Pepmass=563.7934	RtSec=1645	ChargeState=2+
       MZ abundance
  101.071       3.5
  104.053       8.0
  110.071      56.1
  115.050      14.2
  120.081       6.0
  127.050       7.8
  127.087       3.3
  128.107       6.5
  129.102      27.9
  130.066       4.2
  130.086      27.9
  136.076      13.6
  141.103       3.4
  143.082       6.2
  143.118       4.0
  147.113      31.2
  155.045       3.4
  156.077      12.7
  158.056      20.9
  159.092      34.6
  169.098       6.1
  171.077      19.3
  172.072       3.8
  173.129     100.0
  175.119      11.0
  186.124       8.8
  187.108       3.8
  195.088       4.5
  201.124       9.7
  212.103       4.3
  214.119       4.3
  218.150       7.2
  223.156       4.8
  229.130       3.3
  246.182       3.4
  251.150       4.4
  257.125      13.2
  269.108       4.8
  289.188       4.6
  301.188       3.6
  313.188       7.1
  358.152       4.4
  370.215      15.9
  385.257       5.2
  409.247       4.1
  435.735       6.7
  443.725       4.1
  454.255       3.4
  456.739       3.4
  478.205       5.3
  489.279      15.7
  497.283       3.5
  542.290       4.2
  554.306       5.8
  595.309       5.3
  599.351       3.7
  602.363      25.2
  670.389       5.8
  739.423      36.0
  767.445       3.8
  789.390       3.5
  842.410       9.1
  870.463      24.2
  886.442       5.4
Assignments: immonium M at 104.05 | immonium H at 110.07 | b1 at 158.06 | y1 at 175.12 | a2 at 229.13 | b2 at 257.13 | y6(2+) at 370.22 | y7(2+) at 435.74 | y4 at 489.28 | y5 at 602.36 | y6 at 739.42 | y7 at 870.46
Possible peptides: {"(+43.01)-NVMHINVTR": "85%"}
Modifications: carbamylation on the N-terminus
Chemical formula: C46H79N17O14S
Calculated monoisotopic mass: 1125.5713 Da
Precursor error: +0.8 ppm
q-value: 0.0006
Neutral mass: 1125.572 Da

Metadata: Digested with trypsin. Acquired with HCD fragmentation.